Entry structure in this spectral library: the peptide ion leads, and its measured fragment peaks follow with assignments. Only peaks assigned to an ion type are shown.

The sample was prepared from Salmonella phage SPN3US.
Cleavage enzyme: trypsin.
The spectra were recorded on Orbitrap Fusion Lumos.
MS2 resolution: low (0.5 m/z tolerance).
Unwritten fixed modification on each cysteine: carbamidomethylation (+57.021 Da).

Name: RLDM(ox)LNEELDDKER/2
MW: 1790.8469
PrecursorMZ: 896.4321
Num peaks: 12
129.15 15 a1
175.17 73 y1
270.22 15 b2
304.21 11 y2
357.32 13 a3
385.22 72 b3
386.27 26 b3+i
432.27 100 y3
433.26 29 y3+i
547.32 58 y4
548.39 24 y4+i
775.38 7 y6
Probability correct: 0.99

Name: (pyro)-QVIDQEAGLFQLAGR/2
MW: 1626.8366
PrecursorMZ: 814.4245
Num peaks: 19
120.15 49 immonium F
175.17 36 y1
232.20 51 y2
296.20 42 a3
303.20 42 y3
324.18 31 b3
416.27 41 y4
439.23 35 b4
539.32 23 a5
544.27 37 y5
567.25 27 b5
691.34 70 y6
696.24 49 b6
767.22 23 b7
796.37 28 a8
824.28 24 b8
861.42 77 y8
932.45 100 y9
1061.46 43 y10
Probability correct: 0.99